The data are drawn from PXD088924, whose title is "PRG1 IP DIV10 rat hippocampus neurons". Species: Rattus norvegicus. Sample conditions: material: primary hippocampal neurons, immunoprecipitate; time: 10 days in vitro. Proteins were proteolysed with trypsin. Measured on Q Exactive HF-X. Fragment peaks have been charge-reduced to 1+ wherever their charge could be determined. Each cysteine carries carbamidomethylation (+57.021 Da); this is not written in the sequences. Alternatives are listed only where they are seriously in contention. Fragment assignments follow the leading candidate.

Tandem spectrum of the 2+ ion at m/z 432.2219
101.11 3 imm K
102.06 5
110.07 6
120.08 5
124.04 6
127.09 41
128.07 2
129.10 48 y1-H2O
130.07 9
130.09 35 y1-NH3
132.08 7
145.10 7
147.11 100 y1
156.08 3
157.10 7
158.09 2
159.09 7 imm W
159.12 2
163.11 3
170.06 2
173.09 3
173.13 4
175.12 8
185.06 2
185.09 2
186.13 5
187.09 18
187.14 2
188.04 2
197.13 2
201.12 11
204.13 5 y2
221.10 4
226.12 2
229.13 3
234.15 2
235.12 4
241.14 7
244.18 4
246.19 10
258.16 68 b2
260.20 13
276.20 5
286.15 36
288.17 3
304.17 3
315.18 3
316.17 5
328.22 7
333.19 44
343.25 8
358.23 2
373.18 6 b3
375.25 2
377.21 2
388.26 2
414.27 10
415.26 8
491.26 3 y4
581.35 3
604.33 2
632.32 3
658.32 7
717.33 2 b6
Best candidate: RTDWTGK (0.75)